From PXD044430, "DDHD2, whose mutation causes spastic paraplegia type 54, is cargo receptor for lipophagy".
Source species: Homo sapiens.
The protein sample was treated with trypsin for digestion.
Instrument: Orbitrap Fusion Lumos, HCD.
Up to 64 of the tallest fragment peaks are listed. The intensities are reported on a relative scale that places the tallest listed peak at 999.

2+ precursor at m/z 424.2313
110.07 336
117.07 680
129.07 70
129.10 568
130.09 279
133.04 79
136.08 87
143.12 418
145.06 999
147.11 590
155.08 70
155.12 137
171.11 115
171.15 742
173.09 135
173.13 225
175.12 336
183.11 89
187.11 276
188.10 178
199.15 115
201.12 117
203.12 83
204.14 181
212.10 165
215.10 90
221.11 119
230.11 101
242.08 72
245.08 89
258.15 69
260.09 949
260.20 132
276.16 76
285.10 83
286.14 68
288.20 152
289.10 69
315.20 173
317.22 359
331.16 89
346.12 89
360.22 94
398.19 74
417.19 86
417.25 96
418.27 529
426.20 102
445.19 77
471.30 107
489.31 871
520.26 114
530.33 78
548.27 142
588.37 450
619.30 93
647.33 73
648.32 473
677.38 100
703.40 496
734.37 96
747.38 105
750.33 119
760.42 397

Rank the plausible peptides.
SGDVATGLK
Match confidence: very high, 99%
Competing matches: none

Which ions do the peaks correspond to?
117.07 a2; 129.10 y1-H2O; 130.09 y1-NH3; 143.12 int VA-CO; 145.06 b2; 147.11 y1; 155.08 int AT-H2O; 171.11 int VA; 173.09 int AT; 187.11 int DV-CO; 201.12 y4-NH3++; 212.10 int ATG-H2O; 215.10 int DV; 230.11 int ATG; 242.08 b3-H2O; 260.09 b3; 260.20 y2; 286.14 int DVA; 317.22 y3; 418.27 y4; 489.31 y5; 588.37 y6; 703.40 y7; 760.42 y8

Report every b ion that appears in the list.
b2 and b3.